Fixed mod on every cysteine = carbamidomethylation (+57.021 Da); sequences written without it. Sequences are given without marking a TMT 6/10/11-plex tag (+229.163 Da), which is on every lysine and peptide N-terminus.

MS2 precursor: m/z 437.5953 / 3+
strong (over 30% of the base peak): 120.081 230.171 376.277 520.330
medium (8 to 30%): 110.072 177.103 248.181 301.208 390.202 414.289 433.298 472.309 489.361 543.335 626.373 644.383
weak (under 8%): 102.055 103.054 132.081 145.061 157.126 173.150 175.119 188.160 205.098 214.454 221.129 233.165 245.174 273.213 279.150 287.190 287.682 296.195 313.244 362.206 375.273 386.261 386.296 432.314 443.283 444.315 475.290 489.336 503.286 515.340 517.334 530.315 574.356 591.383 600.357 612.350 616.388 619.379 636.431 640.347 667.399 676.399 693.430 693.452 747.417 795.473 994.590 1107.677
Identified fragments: immonium F at 120.081, y_1 at 376.277, tag ion at 230.171, y_3 at 520.330, b_3 at 543.335, y_2 at 433.298, b_2 at 414.289, b_1 at 301.208, b_4 at 644.383, b_4-H2O at 626.373, a_3 at 515.340, a_2 at 386.296, a_4 at 616.388, a_1 at 273.213, immonium E at 102.055, y_4 at 667.399, SG internal at 145.061
Peptide candidates: {"AIETFSGK": "confident, 99%"}
Molecular formula: C54[13C]8H101N11[15N]2O17
Monoisotopic mass: 1309.7647 Da
Error: -0.5 ppm
Intensity explained: 65%
Backbone bonds with an ion: 7 of 7
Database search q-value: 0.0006
Protein's organism: Homo sapiens
Observed mass: 1309.764 Da

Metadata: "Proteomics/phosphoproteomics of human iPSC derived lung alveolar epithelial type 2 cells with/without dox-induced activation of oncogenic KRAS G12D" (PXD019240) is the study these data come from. Sample species: Homo sapiens. Experimental condition: strain: iPSC line with NKX2-1 GFP and SFTPC tdTomato reporters; material: iPSC-derived alveolar epithelial type 2 cells; genotype: doxycycline-inducible KRAS G12D in AAVS1; extract: whole proteome; tmt mix: doxycycline vs vehicle. The protease used was trypsin. Measurements were performed with Q Exactive HF-X as the instrument. Charge deconvolution was applied to those fragments whose charge was readable.